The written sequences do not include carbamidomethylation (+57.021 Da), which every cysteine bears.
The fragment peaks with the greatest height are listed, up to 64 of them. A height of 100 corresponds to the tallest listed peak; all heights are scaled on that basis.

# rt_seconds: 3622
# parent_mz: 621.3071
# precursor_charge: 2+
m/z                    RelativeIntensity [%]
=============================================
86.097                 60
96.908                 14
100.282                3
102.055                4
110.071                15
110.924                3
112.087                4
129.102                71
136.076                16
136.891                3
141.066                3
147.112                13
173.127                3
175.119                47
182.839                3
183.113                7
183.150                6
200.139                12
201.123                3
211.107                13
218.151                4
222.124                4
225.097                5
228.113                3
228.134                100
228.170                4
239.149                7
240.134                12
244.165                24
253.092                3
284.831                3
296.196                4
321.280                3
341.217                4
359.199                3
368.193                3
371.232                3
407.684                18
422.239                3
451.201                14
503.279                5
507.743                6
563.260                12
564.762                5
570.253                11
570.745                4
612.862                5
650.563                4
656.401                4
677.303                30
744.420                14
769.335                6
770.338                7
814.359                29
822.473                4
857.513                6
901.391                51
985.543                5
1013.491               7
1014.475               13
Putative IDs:
1. LNISHNCLDR (confidence 0.99)
Explained intensity: 60%
Backbone bonds with an ion: 7 of 9
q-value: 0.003
Observed mass: 1240.600 Da
Specificity: one end was not made by the enzyme
Order taken from the database: C7-D9
What each peak is:
| m/z | ion |
|---|---|
| 86.097 | immonium L/I |
| 110.071 | immonium H |
| 112.087 | immonium R-NH3 |
| 173.127 | internal IS-CO |
| 175.119 | y1 |
| 183.113 | internal IS-H2O |
| 200.139 | a2 |
| 201.123 | internal IS |
| 211.107 | b2-NH3 |
| 225.097 | internal SH |
| 228.134 | b2 |
| 341.217 | b3 |
| 407.684 | y6++ |
| 451.201 | y7++ |
| 507.743 | y8++ |
| 563.260 | y4 |
| 564.762 | y9++ |
| 677.303 | y5 |
| 814.359 | y6 |
| 901.391 | y7 |
| 1014.475 | y8 |

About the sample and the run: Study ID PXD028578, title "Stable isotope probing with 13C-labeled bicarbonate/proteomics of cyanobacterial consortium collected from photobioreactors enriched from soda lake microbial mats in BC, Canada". The sample: organism: cyanobacterial consortium (Candidatus Phormidium alkaliphilum with heterotrophic bacteria); material: cell pellet; treatment: 13C-bicarbonate (2% 13C); setting: stirred photobioreactor, 16:8 h light:dark. Digestion: trypsin. Instrument: Q Exactive, HCD.